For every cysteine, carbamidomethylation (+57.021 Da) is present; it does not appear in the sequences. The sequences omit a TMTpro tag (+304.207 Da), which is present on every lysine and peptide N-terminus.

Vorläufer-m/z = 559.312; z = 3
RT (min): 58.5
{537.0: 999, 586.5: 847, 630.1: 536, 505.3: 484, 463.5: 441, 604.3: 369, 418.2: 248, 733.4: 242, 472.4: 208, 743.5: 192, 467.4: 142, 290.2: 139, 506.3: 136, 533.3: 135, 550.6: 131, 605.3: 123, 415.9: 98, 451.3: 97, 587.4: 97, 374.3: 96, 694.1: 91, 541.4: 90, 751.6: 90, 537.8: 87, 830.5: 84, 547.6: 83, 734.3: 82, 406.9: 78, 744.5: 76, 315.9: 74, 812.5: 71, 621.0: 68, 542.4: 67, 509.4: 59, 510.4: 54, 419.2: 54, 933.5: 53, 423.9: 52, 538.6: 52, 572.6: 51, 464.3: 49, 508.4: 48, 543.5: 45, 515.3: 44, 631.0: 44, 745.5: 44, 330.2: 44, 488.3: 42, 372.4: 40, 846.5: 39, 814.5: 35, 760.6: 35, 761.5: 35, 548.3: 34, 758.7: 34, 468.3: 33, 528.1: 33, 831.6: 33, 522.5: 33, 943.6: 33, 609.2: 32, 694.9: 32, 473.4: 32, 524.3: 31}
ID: EVPISLEVSQDR
How sure: secure
Runners-up: none in contention
Mods: only the fixed ones
Chemical formula: C66[13C]7H123N17[15N]2O25
Theoretical neutral mass: 1674.9113 Da
Explained intensity: 74%
Backbone bonds with an ion: 9 of 11
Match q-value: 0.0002
From protein: Synemin (SYNM, O15061)
Residues: 576-587
Protein's organism: Homo sapiens
Precursor neutral mass: 1674.914 Da
Order taken from the database: E1-V2, P3-I4
Fragment matches:
  290.2 y2
  418.2 y3
  419.2 y3 isotope
  423.9 y7^2
  463.5 b6-H2O^2
  467.4 y8^2
  472.4 b6^2
  505.3 y4
  506.3 y4 isotope
  533.3 b2
  537.0 b7^2
  586.5 b8^2
  604.3 y5
  605.3 y5 isotope
  630.1 b9^2
  694.1 b10^2
  733.4 y6
  734.3 y6 isotope
  743.5 b4
  744.5 b4 isotope
  751.6 b11^2
  812.5 b5-H2O
  830.5 b5
  831.6 b5 isotope
  846.5 y7
  933.5 y8
  943.6 b6

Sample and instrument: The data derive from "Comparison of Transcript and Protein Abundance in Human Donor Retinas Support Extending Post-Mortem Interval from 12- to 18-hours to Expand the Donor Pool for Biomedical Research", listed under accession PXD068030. Sample origin: Homo sapiens. Enzymatic digestion was performed using trypsin. The instrument was Orbitrap Eclipse, and the fragmentation method was CID. Fragment tolerance: 0.5 m/z.